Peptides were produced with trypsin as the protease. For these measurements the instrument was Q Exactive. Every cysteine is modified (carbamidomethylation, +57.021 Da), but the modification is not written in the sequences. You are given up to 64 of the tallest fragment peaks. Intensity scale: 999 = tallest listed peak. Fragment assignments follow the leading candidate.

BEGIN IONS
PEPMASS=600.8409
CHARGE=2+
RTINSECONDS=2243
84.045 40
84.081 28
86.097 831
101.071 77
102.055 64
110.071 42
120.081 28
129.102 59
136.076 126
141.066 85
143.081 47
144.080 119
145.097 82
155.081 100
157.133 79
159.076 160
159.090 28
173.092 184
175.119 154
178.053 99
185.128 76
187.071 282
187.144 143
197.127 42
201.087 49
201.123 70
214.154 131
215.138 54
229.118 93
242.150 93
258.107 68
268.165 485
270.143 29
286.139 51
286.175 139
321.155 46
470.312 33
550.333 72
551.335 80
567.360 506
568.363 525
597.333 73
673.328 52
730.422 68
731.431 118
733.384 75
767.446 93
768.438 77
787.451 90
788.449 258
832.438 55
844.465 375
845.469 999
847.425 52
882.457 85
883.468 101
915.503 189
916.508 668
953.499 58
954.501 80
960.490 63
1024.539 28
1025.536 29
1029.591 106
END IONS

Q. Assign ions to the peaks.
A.
175.119 y1
470.312 y4
567.360 y5
730.422 y6
787.451 y7
844.465 y8
915.503 y9
173.092 b2
286.175 b3
550.333 y5-NH3
155.081 b2-H2O
268.165 b3-H2O
145.097 a2
242.150 internal LAG
86.097 L/I immonium
136.076 Y immonium

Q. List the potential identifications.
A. ATLAGGYPPVVR (very high, 99%)